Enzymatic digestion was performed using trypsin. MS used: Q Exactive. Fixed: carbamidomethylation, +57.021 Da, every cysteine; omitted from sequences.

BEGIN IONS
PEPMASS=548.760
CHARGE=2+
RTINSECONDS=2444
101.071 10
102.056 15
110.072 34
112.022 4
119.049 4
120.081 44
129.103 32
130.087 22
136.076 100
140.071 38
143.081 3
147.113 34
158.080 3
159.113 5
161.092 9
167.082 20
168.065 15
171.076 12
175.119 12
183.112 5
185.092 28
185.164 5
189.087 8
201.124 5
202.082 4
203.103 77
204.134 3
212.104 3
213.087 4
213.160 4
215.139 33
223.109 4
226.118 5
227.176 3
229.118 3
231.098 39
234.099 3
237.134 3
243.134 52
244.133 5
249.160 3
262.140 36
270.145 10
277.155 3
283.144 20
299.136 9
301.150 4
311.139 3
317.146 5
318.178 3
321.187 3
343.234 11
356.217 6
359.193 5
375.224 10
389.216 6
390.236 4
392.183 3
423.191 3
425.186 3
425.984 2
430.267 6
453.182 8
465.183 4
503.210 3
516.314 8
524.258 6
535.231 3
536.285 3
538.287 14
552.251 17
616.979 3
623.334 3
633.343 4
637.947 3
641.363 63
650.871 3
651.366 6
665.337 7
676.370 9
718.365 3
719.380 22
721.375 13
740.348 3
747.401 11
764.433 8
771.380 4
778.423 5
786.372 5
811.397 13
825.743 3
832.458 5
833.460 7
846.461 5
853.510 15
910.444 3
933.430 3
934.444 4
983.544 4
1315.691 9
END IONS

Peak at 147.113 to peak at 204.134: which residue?
The two peaks differ by 57.021; this matches glycine (G), residue mass 57.021.

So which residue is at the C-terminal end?
That is lysine (K).

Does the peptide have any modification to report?
Negative.

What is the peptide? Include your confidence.
YFSYFANGK (prob. 99%)

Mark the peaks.
136.08 imm Y | 120.08 imm F | 147.11 y1 | 129.10 y1-H2O | 130.09 y1-NH3 | 283.14 a2 | 389.22 y4 | 786.37 y7 | 301.15 y3-NH3 | 204.13 y2 | 311.14 b2 | 536.29 y5 | 318.18 y3
Likely also present: IELVPNSPVK, 2+, precursor 548.33. Ions: 243.13 b2 | 343.23 y3 | 356.22 b3 | 430.27 y4 | 641.36 y6 | 853.51 y8